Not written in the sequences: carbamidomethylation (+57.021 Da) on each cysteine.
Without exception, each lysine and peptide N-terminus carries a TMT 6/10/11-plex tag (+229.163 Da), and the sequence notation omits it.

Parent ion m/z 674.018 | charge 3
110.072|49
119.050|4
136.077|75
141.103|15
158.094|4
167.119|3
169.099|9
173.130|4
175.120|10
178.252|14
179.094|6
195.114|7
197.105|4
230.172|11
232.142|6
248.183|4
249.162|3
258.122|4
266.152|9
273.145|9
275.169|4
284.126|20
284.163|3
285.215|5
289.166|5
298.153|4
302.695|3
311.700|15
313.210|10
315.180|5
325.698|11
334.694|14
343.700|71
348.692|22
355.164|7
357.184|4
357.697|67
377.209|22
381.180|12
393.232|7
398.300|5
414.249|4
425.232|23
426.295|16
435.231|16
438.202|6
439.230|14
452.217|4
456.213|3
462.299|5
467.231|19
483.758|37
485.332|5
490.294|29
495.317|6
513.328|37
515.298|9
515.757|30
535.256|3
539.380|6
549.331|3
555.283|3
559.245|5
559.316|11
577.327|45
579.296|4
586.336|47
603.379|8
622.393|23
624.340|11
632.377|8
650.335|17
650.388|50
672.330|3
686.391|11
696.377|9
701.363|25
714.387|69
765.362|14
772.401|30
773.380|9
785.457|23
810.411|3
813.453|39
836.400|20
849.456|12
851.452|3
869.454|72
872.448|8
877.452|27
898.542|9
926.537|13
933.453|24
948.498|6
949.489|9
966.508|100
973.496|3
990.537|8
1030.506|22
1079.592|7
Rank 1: M[Oxidation]LSHYIPPADATVM[Oxidation]GR
How sure: 99%
Competing matches: none
Modifications: oxidation on M1 and oxidation on M14
Chemical formula: C85[13C]4H143N22[15N]O26S2
Calculated mass: 2019.0121 Da
Explained intensity: 74%
Bonds covered: 13 of 15
From protein: Glutamyl-tRNA(Gln) amidotransferase subunit A (gatA, B8FXM3)
Protein positions: 95-110
Taxon: Desulfitobacterium hafniense
Explained peaks:
- imm(H), 110.072
- imm(Y), 136.077
- y(1)-NH3, 158.094
- y(1), 175.120
- cleaved tag, 230.172
- y(2), 232.142
- int(PPA), 266.152
- int(PAD), 284.126
- y(3)-CH4SO, 315.180
- b(4)-H2O^2, 348.692
- int(PADA), 355.164
- b(4)^2, 357.697
- b(1), 377.209
- int(PPAD), 381.180
- y(4)-CH4SO, 414.249
- b(2)-CH4SO, 426.295
- y(9)-CH4SO^2, 435.231
- b(5)^2, 439.230
- int(PPADA), 452.217
- int(PADAT), 456.213
- a(2), 462.299
- y(9)^2, 467.231
- y(10)-CH4SO^2, 483.758
- b(2), 490.294
- b(3)-CH4SO, 513.328
- y(5)-CH4SO, 515.298
- y(10)^2, 515.757
- a(3), 549.331
- int(PADATV), 555.283
- b(3)-H2O, 559.316
- b(3), 577.327
- y(5), 579.296
- y(6)-CH4SO, 586.336
- y(6), 650.335
- b(4)-CH4SO, 650.388
- a(4), 686.391
- b(4)-H2O, 696.377
- y(7)-CH4SO, 701.363
- b(4), 714.387
- y(7), 765.362
- y(8)-CH4SO, 772.401
- b(5)-CH4SO, 813.453
- y(8), 836.400
- a(5), 849.456
- y(9)-CH4SO, 869.454
- b(5), 877.452
- b(6)-CH4SO, 926.537
- y(9), 933.453
- y(10)-CH4SO, 966.508
- b(6), 990.537
- y(10), 1030.506
- y(11)-CH4SO, 1079.592

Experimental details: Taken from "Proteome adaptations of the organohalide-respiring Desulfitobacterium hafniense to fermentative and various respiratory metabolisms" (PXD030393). Biological source: Desulfitobacterium hafniense DCB-2. Sample conditions: strain: DCB-2; material: cells; extract: OFF-Gel peptide fraction; fraction: 09. Protease used: trypsin. Instrument used: Orbitrap Fusion Lumos. Fragmentation used: HCD.